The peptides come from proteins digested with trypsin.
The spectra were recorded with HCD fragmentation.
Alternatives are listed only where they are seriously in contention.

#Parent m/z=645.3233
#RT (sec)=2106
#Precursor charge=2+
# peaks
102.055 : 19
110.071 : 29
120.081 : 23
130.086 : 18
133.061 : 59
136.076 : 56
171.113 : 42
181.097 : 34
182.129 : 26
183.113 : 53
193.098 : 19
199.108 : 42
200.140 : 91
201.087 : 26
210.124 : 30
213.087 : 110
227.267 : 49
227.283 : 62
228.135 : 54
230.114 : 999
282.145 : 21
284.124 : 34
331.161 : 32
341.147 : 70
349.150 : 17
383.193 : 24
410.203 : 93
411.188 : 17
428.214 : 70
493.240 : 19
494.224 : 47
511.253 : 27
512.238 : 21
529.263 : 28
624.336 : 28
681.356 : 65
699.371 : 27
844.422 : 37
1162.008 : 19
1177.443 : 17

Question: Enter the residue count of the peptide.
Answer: 12 residues long.

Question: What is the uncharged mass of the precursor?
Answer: 1288.632 Da [(m/z − 1.00728) × 2].

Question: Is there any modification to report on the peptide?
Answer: No reportable modification.

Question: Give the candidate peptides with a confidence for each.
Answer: QVAETIGYPTPN
Conf.: very high, 99%
Next best: none close

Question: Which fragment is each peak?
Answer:
  133.061 y1
  230.114 y2
  331.161 y3
  228.135 b2
  428.214 b4
  529.263 b5
  699.371 b7
  213.087 y2-NH3
  210.124 b2-H2O
  282.145 b3-NH3
  410.203 b4-H2O
  411.188 b4-NH3
  511.253 b5-H2O
  512.238 b5-NH3
  624.336 b6-H2O
  681.356 b7-H2O
  844.422 b8-H2O
  200.140 a2
  171.113 int(VA)
  181.097 int(PT-H2O)
  199.108 int(PT)
  201.087 int(AE)
  102.055 imm(E)
  136.076 imm(Y)